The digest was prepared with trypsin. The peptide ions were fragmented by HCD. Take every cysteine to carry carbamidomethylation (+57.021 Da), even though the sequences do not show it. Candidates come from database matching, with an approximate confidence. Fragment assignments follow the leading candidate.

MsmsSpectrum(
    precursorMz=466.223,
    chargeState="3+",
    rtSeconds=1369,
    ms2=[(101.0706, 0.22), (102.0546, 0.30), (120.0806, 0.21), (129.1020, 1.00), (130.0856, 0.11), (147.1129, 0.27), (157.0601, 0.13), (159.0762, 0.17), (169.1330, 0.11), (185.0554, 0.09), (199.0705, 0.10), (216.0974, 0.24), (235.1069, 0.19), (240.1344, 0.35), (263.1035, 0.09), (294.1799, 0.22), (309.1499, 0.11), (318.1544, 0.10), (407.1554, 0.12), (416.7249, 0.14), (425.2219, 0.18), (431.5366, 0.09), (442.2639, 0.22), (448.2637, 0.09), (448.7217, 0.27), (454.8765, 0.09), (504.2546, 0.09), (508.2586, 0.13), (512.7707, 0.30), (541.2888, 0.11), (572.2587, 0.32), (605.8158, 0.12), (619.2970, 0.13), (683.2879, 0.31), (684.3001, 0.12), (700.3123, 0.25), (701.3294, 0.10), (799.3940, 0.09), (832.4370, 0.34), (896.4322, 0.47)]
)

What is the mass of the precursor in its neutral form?
Using (m/z − 1.00728) × 3, the mass is 1395.647 Da.

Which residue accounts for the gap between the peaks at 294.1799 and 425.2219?
A residue mass of 131.0405, that of methionine (M), matches the observed gap of 131.0420.

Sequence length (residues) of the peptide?
It contains 11 residues.

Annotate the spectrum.
imm. Q = 101.0706 | imm. E = 102.0546 | imm. F = 120.0806 | y1-H2O = 129.1020 | y1-NH3 = 130.0856 | y1 = 147.1129 | a2 = 216.0974 | y2 = 294.1799 | y7-CH4SO^2 = 416.7249 | y3 = 425.2219 | y7^2 = 448.7217 | y8-NH3^2 = 504.2546 | y4-CH4SO = 508.2586 | y8^2 = 512.7707 | y4 = 572.2587 | y5-NH3 = 683.2879 | y5 = 700.3123 | y6 = 799.3940 | y7-CH4SO = 832.4370 | y7 = 896.4322

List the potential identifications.
NEEKPVQM(ox)MFK (fairly confident, 90%) or NEEKPVQMM(ox)FK (doubtful, 10%)
Localization is not certain.